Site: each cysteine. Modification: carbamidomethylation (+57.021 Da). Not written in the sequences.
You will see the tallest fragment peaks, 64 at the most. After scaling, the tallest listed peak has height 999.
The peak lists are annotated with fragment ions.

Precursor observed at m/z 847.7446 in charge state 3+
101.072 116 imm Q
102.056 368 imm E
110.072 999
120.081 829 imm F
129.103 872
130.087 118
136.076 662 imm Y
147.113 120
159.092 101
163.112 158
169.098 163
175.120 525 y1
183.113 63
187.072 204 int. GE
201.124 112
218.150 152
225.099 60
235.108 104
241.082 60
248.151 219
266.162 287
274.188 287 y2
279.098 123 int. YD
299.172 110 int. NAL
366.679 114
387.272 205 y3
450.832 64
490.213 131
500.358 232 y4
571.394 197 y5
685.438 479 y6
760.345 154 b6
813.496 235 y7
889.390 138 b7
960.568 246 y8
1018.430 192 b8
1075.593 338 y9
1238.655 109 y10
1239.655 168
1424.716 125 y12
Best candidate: KNCD[-18.0106]LFEEVGEYDFQNALIVR
Reliability: 85%
Alternatives: none of these (15%)
Modifications: dehydration on D4
Elemental formula: C113H169N29O36S
Calculated mass: 2540.2006 Da
Error: +4.5 ppm
Matched intensity: 59%
Bond coverage: 14 of 20
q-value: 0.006
Measured neutral mass: 2540.212 Da

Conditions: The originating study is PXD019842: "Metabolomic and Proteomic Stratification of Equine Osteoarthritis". Organism of origin: Equus caballus. Conditions of this sample: material: synovial fluid; extract: native (no depletion). The protease here was trypsin. Instrument of acquisition: Q Exactive.